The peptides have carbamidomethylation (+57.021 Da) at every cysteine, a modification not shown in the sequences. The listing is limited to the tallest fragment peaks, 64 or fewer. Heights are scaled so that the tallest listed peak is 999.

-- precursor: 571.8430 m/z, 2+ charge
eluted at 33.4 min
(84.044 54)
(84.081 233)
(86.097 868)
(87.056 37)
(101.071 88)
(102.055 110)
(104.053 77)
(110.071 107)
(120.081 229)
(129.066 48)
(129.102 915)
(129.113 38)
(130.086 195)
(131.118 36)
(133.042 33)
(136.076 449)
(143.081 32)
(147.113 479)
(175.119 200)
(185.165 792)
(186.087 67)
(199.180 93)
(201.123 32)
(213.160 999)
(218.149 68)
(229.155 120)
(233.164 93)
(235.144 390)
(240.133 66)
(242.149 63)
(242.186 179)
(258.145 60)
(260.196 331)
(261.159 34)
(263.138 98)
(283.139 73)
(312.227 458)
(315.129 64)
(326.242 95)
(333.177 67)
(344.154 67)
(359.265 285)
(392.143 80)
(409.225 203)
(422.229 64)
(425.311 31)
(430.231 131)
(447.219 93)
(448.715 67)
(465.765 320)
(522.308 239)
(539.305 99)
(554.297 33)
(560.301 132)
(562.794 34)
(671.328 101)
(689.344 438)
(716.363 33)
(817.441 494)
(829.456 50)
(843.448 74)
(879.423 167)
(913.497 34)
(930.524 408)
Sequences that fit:
  VLIKEINGEK	very strong, 99%
Modified residues: none; Monoisotopic mass: 1141.6707 Da; Mass error: +0.7 ppm; Share of listed intensity explained: 61%; Cleavages seen: 8 of 9; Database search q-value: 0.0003; Measured neutral mass: 1141.671 Da; Order not shown by the fragments: G8-E9
Interpreted peaks: y1+ 147.11 | y3+ 333.18 | y4+ 447.22 | y5+ 560.30 | y6+ 689.34 | y7+ 817.44 | y7++ 409.23 | y8+ 930.52 | y8++ 465.77 | y9++ 522.31 | b2+ 213.16 | b3+ 326.24 | y1-H2O+ 129.10 | y1-NH3+ 130.09 | y2-H2O+ 258.15 | y8-NH3+ 913.50 | a2+ 185.17 | internal-IK 242.19 | imm. E-H2O 84.04 | imm. K-NH3 84.08 | imm. L/I 86.10 | imm. N 87.06 | imm. E 102.06

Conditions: The digesting enzyme was trypsin.